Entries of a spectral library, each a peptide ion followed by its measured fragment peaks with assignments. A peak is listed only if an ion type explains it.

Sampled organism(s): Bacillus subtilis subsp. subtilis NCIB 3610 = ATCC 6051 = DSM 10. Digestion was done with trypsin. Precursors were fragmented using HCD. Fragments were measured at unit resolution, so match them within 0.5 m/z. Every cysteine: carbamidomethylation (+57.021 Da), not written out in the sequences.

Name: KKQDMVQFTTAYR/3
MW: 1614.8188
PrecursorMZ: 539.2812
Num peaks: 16
321.14 22 y2-NH3
338.19 27 y2
365.91 13 b6 2+
392.15 16 y3-NH3
409.12 42 y3
500.23 13 b4
503.58 13 b8 2+
510.20 74 y4
511.27 28 y4 isotope
611.16 100 y5
612.30 48 y5 isotope
614.17 13 b5-NH3
730.25 18 b6
758.24 81 y6
886.42 26 y7
887.34 17 y7 isotope
Probability correct: 0.99

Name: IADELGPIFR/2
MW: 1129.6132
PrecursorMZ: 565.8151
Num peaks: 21
300.14 22 b3
305.17 6 y2-NH3
322.16 8 y2
401.13 8 a4
411.07 4 b4-H2O
429.17 19 b4
430.19 5 b4 isotope
532.28 30 y4
533.35 4 y4 isotope
572.24 5 y5-NH3
589.27 100 y5
590.30 20 y5 isotope
702.31 44 y6
703.33 14 y6 isotope
813.36 4 y7-H2O
831.38 25 y7
832.45 9 y7 isotope
946.48 68 y8
947.58 34 y8 isotope
1017.54 43 y9
1018.57 15 y9 isotope
Probability correct: 0.99